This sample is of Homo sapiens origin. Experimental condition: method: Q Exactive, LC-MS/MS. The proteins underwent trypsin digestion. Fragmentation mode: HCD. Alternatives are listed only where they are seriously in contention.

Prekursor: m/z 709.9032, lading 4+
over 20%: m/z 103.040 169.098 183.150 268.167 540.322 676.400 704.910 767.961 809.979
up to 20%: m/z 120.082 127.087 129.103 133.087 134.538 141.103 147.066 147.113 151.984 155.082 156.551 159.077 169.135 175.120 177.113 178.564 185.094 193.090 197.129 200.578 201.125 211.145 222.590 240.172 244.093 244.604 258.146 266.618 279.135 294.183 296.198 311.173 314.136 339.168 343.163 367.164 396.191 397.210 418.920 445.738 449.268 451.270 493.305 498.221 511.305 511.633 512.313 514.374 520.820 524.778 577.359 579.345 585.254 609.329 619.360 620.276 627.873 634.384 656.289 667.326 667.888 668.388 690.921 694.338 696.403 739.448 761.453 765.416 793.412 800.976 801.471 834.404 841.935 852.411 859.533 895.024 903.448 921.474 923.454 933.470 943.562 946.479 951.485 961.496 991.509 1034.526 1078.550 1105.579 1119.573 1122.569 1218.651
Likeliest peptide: ASPSPTDPVVPAVPIGPPPAGFRDILLR
Conf.: confident, 99%
Elemental formula: C131H210N34O36 | Matched intensity: 64% | Backbone bonds with an ion: 15 of 27 | From protein: Pyruvate carboxylase, mitochondrial (PC, P11498) | Location: 520-547 | Protein's organism: Homo sapiens | Residues whose order the peaks leave open: A1-S2, P3-S4, P5-D7, P8-V9, P19-D24
Explained peaks:
y15++ 809.979
y13++ 704.910
int PI-CO 183.150
y12++ 676.400
y15+++ 540.322
int PA 169.098
int VPA 268.167
y14++ 761.453
b10 951.485
int PI 211.145
int PSPTD 498.221
y1 175.120
y18++ 943.562
y4 514.374
y11++ 627.873
b13 1218.651
b12 1119.573
int PA-CO 141.103
y12+++ 451.270
int PTD 314.136
y15-NH3++ 801.471
int PV 197.129
b9 852.411
imm. F 120.082
y13-NH3++ 696.403
b10-H2O 933.470
int GP-CO 127.087
int PVV 296.198
int SP 185.094
int GP 155.082
int PTDPVV 609.329
y12-NH3++ isotope 668.388
int PV-CO 169.135
y11-NH3++ 619.360
b9-H2O 834.404
b7 656.289
y17++ 895.024
b2 159.077
y15-H2O++ 800.976
y10++ 579.345
y11+++ 418.920
b4 343.163
y12-NH3++ 667.888